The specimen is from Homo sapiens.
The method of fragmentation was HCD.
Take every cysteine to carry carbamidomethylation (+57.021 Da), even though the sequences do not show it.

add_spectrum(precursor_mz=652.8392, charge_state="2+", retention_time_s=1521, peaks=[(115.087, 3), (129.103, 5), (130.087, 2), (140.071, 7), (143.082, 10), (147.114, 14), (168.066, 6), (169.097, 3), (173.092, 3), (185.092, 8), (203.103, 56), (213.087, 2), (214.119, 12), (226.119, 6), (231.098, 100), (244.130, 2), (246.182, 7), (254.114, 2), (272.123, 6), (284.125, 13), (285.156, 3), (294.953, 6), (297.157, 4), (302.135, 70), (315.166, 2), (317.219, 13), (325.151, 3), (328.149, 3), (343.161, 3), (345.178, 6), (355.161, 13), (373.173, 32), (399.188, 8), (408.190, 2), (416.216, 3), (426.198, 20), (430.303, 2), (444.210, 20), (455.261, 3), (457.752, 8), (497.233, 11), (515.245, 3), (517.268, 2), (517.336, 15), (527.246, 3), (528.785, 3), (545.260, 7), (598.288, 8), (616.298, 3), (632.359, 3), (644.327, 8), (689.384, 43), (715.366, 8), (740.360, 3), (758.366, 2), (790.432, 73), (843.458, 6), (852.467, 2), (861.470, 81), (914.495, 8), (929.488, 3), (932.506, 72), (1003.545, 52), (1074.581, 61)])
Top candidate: TEAAAATGDSIAVK 0.99
Calculated monoisotopic mass: 1303.6620 Da; Error: +1.4 ppm; Cleavages seen: 12 of 13; Species: Homo sapiens; Observed mass: 1303.664 Da; Residues the ladder does not order: T1-E2
Explained peaks:
internal AA-CO: 115.09
y1-H2O: 129.10
y1-NH3: 130.09
internal AA: 143.08
y1: 147.11
internal AT: 173.09
a2: 203.10
b2-H2O: 213.09
internal AAA: 214.12
internal AAT-H2O: 226.12
b2: 231.10
internal AAT: 244.13
y2: 246.18
internal EAA-H2O: 254.11
internal EAA: 272.12
b3-H2O: 284.13
internal AAAA: 285.16
b3: 302.14
internal AAAT: 315.17
y3: 317.22
internal EAAA: 343.16
a4: 345.18
b4-H2O: 355.16
b4: 373.17
a5: 416.22
b5-H2O: 426.20
y4: 430.30
b5: 444.21
y10-H2O^2+: 457.75
b6-H2O: 497.23
b6: 515.25
y5: 517.34
y12-H2O^2+: 528.79
b7-H2O: 598.29
b7: 616.30
y6: 632.36
p-NH3^2+: 644.33
y7: 689.38
y8: 790.43
y9-H2O: 843.46
y9: 861.47
y10-H2O: 914.50
y10: 932.51
y11: 1003.55
y12: 1074.58